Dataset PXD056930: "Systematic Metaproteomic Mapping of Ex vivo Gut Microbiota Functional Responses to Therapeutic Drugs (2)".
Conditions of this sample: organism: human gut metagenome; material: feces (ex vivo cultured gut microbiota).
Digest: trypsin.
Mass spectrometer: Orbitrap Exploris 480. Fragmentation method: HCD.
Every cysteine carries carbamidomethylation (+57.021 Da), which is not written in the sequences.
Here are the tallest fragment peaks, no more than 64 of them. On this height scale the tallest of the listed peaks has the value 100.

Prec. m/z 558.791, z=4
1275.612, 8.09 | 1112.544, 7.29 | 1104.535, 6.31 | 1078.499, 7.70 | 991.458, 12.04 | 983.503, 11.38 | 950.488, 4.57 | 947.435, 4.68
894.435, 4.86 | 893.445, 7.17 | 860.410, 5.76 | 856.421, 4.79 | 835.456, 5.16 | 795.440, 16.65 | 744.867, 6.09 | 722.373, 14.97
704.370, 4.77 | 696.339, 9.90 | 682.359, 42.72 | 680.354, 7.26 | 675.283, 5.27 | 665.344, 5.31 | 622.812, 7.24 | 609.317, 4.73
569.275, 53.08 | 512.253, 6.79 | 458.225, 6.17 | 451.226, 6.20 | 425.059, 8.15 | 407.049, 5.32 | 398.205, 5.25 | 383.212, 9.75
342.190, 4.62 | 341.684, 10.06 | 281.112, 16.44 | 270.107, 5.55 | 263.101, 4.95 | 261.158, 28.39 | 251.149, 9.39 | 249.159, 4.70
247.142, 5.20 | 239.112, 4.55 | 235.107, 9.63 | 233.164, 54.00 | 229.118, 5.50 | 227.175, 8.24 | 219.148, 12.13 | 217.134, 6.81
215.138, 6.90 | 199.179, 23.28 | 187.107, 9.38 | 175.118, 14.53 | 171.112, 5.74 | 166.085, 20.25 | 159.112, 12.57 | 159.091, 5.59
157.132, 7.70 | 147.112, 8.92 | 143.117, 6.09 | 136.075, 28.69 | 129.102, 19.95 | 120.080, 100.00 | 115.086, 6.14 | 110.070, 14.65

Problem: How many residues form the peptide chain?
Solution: Residues: 20.

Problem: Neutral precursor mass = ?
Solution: 2231.135 Da = 4 × (m/z − 1.00728).

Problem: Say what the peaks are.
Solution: y1+ +R = 175.118 | y3+ +HA = 383.212 | y4+ +E = 512.253 | y5+ +G = 569.275 | y6+ +I = 682.359 | y6++ = 341.684 | y7+ +I = 795.440 | y9+ +GM = 983.503 | y10+ +E = 1112.544 | y11+ +Y = 1275.612 | y16++ = 893.445 | b2+ +LF = 261.158 | a2+ = 233.164 | internal IG-CO = 143.117 | internal VS-CO = 159.112 | internal IG = 171.112 | internal VS = 187.107 | internal II-CO = 199.179 | internal FV-CO = 219.148 | internal II = 227.175 | internal FV = 247.142 | internal PGD = 270.107 | imm H = 110.070 | imm F = 120.080 | imm Y = 136.075

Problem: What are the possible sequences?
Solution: LFVSPGDKLYEGMIIGEHAR
How sure: confident

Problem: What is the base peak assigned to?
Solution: You are looking at imm F at m/z 120.080, which corresponds to the immonium ion of phenylalanine.

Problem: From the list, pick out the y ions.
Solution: y1, y3, y4, y5, y6, y7, y9, y10, y11 and y16.